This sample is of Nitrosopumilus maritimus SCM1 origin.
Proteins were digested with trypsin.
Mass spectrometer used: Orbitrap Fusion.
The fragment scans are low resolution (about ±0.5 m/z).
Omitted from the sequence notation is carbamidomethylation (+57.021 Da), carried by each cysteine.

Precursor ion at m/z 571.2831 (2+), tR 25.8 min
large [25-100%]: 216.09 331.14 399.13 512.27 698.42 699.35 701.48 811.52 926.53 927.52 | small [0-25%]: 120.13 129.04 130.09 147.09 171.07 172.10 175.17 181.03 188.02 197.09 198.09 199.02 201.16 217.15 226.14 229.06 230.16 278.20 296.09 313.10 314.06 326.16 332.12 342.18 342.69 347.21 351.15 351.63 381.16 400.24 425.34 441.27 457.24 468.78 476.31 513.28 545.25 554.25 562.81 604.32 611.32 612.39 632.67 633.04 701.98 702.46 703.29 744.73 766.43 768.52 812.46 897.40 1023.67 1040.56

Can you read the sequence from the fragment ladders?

For precursor m/z 571.2831 and charge 2+: neutral mass 1140.552 Da.

The y series goes from the C-terminus, and its starting value is water plus a proton (19.018):
y1 147.09: +128.07 = K/Q
y2 278.20: +131.11 = M
y3 425.34: +147.14 = F
y4 512.27: +86.93 = S
y5 611.32: +99.05 = V
y6 698.42: +87.10 = S
y7 811.52: +113.10 = L/I
y8 926.53: +115.01 = D
y9 1040.56: +114.03 = N
How far from the last y ion to MH+? 101.00 = T

Beginning at a proton (1.007), read the b ions from the N-terminus:
b2 216.09: +215.08 = a gap consistent with K/Q + S, or N + T
b3 331.14: +115.05 = D

The spectrum matches TNDLSVSFMK, whose calculated mass is 1140.549 Da. Telling L from I or K from Q takes more than these masses.

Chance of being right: 99%
Peak identities: 120.13 F immonium; 129.04 y1-H2O; 147.09 y1; 188.02 a2; 198.09 b2-H2O; 216.09 b2; 278.20 y2; 313.10 b3-H2O; 314.06 b3-NH3; 331.14 b3; 425.34 y3; 512.27 y4; 611.32 y5; 698.42 y6; 699.35 y6 isotope; 811.52 y7; 812.46 y7 isotope; 926.53 y8; 927.52 y8 isotope; 1040.56 y9